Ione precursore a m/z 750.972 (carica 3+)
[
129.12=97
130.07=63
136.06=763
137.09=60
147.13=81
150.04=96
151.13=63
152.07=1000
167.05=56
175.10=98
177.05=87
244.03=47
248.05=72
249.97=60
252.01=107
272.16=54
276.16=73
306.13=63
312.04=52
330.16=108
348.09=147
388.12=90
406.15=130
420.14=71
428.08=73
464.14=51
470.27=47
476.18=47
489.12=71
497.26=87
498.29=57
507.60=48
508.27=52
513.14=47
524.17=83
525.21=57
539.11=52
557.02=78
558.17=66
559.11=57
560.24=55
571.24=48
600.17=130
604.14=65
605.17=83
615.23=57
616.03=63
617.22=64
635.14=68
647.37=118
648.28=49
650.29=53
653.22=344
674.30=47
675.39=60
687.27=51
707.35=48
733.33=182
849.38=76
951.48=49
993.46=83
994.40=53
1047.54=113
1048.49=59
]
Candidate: no confident match
Neutral mass: 2249.894 Da

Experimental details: Organism(s): Mus musculus. Data were collected on Orbitrap Fusion Lumos. Low-resolution MS/MS; allow 0.5 m/z on fragment masses.